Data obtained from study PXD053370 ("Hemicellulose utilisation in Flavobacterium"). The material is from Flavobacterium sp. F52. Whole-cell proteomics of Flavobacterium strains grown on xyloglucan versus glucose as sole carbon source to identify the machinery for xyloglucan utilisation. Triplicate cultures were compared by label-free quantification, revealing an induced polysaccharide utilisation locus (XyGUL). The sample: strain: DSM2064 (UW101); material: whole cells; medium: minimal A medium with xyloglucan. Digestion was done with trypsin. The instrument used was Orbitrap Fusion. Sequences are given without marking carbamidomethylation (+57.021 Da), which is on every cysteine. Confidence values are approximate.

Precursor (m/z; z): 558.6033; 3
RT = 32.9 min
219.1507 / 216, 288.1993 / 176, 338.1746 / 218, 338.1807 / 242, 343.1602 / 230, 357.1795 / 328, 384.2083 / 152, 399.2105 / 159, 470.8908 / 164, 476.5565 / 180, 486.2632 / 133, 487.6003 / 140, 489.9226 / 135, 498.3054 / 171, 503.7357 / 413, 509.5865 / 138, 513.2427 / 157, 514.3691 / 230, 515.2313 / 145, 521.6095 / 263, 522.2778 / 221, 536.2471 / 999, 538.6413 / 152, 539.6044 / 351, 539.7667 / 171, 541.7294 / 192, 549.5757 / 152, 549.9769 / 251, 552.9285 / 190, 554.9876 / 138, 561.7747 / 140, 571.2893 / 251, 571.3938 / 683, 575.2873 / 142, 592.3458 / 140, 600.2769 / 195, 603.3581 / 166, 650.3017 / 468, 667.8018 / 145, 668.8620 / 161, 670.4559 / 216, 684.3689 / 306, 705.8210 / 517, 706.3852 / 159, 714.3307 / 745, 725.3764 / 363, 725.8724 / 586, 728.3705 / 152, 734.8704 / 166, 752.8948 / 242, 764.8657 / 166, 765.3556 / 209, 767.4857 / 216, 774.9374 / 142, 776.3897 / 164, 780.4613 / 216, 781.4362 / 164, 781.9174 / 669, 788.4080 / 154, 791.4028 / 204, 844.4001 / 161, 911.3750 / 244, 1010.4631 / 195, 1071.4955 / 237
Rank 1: FVQDIPMDKFDYR
Match probability: 99%
Monoisotopic mass: 1672.7919 Da
Precursor error: -2.3 ppm
Share of listed intensity explained: 28%
Order not shown by the fragments: F1-V2, D4-I5, P6-D8, F10-D11, Y12-R13
Peak annotations: 338.1807 (y2+); 600.2769 (y4+); 728.3705 (y5+); 1071.4955 (y8+); 536.2471 (y8++); 650.3017 (y10++); 714.3307 (y11++); 476.5565 (y11+++); 705.8210 (y11-NH3++); 219.1507 (a2+); 552.9285 (prec-NH3+++); 343.1602 (int. VQD)